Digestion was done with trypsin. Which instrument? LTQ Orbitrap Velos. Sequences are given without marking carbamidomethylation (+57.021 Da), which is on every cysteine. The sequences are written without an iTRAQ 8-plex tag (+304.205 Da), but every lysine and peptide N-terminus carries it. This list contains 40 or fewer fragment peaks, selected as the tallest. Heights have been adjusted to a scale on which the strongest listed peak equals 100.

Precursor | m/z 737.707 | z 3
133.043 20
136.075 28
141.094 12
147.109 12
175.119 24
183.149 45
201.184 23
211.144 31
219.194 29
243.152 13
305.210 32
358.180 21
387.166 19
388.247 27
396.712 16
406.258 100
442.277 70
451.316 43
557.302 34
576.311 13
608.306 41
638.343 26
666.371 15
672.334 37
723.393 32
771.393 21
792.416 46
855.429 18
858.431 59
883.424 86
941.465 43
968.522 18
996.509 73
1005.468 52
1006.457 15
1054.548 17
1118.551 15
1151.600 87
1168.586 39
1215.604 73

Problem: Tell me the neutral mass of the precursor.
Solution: In daltons, 2210.099, from (m/z − 1.00728) × 3.

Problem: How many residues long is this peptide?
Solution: Number of residues: 17.

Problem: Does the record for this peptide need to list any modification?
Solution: Yep: oxidation on M9.

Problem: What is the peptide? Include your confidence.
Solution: {"TPYGCLPIM(+15.99)SVDDGPLR": "secure, 99%"}

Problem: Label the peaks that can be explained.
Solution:
| m/z | ion |
|---|---|
| 406.258 | b_1 |
| 1151.600 | y_11-CH4SO |
| 883.424 | b_5 |
| 1215.604 | y_11 |
| 996.509 | b_6 |
| 442.277 | y_4 |
| 858.431 | y_8 |
| 1005.468 | y_9 |
| 183.149 | LP-CO internal |
| 941.465 | y_9-CH4SO |
| 608.306 | y_11++ |
| 672.334 | y_6 |
| 557.302 | y_5 |
| 723.393 | b_4 |
| 305.210 | intact tag |
| 211.144 | LP internal |
| 136.075 | imm(Y) |
| 175.119 | y_1 |
| 771.393 | y_7 |
| 358.180 | PIM(+15.99) internal |
| 133.043 | imm(C(cam)) |
| 855.429 | a_5 |
| 968.522 | a_6 |
| 1054.548 | y_10-CH4SO |
| 666.371 | b_3 |
| 1118.551 | y_10 |

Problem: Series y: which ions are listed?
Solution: y1, y4, y5, y6, y7, y8, y9, y10 and y11.

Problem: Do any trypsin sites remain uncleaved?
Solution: There are none.

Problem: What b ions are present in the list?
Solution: b1, b3, b4, b5 and b6.

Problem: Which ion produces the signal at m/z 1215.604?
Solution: The ion y_11 accounts for m/z 1215.604: the last 11 residues (PIMSVDDGPLR), charge 1+.